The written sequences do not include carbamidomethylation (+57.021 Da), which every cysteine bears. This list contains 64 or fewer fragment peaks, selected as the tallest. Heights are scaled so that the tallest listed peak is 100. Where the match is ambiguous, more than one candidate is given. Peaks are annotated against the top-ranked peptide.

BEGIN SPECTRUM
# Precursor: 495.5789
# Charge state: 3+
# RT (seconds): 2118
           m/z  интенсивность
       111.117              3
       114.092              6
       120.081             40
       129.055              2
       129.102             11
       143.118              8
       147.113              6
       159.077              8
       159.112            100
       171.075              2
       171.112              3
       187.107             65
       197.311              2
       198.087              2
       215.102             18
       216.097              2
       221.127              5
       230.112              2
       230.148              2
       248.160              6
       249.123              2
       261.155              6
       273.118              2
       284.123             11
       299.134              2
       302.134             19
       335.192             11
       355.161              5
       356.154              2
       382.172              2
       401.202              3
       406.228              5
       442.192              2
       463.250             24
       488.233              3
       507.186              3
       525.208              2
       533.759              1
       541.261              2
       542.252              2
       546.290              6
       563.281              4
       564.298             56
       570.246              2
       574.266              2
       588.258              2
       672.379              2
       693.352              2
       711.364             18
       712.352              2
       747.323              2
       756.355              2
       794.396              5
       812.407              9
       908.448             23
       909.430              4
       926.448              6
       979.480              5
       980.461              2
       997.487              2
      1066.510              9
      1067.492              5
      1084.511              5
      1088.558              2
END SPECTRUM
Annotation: y1+ at 147.113 | y2+ at 248.160 | y3+ at 335.192 | y4+ at 406.228 | y5+ at 463.250 | y6+ at 564.298 | y7+ at 711.364 | y8+ at 812.407 | y9+ at 926.448 | y10+ at 997.487 | b2+ at 187.107 | b3+ at 302.134 | b4+ at 401.202 | b5+ at 488.233 | y1-H2O+ at 129.102 | y2-H2O+ at 230.148 | y6-H2O+ at 546.290 | y7-H2O+ at 693.352 | y8-H2O+ at 794.396 | y9-H2O+ at 908.448 | y9-NH3+ at 909.430 | y10-H2O+ at 979.480 | y10-NH3+ at 980.461 | y11-H2O+ at 1066.510 | y11-NH3+ at 1067.492 | y11-H2O++ at 533.759 | b3-H2O+ at 284.123 | b6-H2O+ at 541.261 | b8-H2O+ at 756.355 | a2+ at 159.112 | SA internal at 159.077 | NT-H2O internal at 198.087 | VD internal at 215.102 | NT internal at 216.097 | TF-CO internal at 221.127 | TGA internal at 230.112 | TF internal at 249.123 | SAN internal at 273.118 | imm F at 120.081
Leading candidate: SVDVSANTFTGASTK (confident, 99%)
Modified residues: none | Cleavages seen: 13 of 14 | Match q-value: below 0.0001 | From protein: Anaphase-promoting complex subunit 4-like WD40 domain-containing protein (SMACR_06119, A0A8S8ZWC2) | Protein's organism: Sordaria macrospora

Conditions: The sample derives from Sordaria macrospora. The sample: strain: R19027 (wild type); genotype: wild type; genome: PRJNA391581; material: mycelium; time: 7 days; medium: BMM liquid medium; method: trypsin digestion, pH 8. enzyme=trypsin.